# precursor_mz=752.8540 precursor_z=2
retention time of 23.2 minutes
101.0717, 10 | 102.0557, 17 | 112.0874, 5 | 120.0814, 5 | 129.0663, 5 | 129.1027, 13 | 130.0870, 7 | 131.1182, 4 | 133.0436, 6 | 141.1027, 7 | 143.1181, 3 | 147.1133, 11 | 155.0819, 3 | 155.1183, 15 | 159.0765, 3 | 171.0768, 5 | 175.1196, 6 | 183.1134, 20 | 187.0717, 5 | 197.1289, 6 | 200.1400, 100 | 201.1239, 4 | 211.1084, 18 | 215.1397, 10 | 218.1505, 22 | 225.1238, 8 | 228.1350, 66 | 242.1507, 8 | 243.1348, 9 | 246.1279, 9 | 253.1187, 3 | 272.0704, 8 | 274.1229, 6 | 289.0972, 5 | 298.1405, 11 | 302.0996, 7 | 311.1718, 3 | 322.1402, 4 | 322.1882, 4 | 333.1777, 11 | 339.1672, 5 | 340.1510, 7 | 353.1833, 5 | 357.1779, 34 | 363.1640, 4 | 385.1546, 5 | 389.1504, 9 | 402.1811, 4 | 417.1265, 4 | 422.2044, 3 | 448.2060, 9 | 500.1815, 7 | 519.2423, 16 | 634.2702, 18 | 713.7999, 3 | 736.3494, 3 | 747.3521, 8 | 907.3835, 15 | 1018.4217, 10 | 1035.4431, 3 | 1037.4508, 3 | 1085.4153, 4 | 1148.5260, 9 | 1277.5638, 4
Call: NLELQC[+57.0215]LDADDAK
Conf.: firm
Mods: carbamidomethylation on C6
Molecular formula: C61H101N17O25S
Calculated mass: 1503.6875 Da
Share of listed intensity explained: 77%
Protein: Anion exchange protein (SLC4A1, Q2Z1P9)
Protein positions: 903-915
Measured neutral mass: 1503.693 Da
Order not shown by the fragments: N1-L2
Marked peaks: 101.0717 (immonium Q); 102.0557 (immonium E); 129.1027 (y1-H2O); 130.0870 (y1-NH3); 133.0436 (immonium C(cam)); 147.1133 (y1); 159.0765 (DA-CO internal); 187.0717 (DA internal); 200.1400 (a2); 201.1239 (y2-NH3); 211.1084 (b2-NH3); 215.1397 (LE-CO internal); 218.1505 (y2); 225.1238 (LE-H2O internal); 228.1350 (b2); 242.1507 (LQ internal); 243.1348 (LE internal); 246.1279 (C[+57.0215]L-CO internal); 274.1229 (C[+57.0215]L internal); 289.0972 (QC[+57.0215] internal); 302.0996 (DAD internal); 333.1777 (y3); 339.1672 (b3-H2O); 340.1510 (b3-NH3); 357.1779 (b3); 389.1504 (C[+57.0215]LD internal); 402.1811 (LQC[+57.0215] internal); 417.1265 (DADD internal); 448.2060 (y4); 519.2423 (y5); 634.2702 (y6); 747.3521 (y7); 907.3835 (y8); 1018.4217 (y9-NH3); 1035.4431 (y9); 1148.5260 (y10); 1277.5638 (y11)

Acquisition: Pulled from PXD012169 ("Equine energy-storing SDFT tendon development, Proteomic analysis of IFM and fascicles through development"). The sample originates from Equus caballus. Conditions of this sample: material: superficial digital flexor tendon interfascicular matrix; time: 0 days (not weight-bearing). The sample was digested using trypsin. Spectra were acquired on Q Exactive.